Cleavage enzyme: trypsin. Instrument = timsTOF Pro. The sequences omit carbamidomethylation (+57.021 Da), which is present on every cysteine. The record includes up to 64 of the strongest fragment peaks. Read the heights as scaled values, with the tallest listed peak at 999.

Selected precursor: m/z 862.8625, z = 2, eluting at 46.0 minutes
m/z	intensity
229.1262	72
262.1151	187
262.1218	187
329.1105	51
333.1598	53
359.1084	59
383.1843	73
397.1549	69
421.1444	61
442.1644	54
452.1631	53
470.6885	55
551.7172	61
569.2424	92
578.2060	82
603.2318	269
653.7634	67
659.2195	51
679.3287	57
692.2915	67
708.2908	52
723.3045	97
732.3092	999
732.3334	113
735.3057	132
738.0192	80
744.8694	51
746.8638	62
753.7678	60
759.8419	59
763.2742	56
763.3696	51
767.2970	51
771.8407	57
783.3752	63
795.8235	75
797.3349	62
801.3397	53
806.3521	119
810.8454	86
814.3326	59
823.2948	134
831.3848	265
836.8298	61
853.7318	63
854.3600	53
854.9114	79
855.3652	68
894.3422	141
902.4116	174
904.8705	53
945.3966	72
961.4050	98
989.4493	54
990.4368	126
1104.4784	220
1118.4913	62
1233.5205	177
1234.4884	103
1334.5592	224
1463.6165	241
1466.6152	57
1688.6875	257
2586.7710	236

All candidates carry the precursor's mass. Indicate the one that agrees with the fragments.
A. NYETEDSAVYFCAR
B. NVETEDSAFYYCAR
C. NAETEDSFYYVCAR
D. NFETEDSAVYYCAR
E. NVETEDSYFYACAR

D, namely NFETEDSAVYYCAR.

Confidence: very high, 99%
Explained peaks:
| m/z | ion |
|---|---|
| 229.13 | y2-NH3 |
| 262.12 | b2 |
| 569.24 | y4 |
| 603.23 | b5-H2O |
| 723.30 | y12-H2O²⁺ |
| 732.31 | y5 |
| 797.33 | y13-NH3²⁺ |
| 823.29 | b7 |
| 831.38 | y6 |
| 854.36 | precursor-NH3²⁺ |
| 894.34 | b8 |
| 902.41 | y7 |
| 989.45 | y8 |
| 1104.48 | y9 |
| 1233.52 | y10 |
| 1334.56 | y11 |
| 1463.62 | y12 |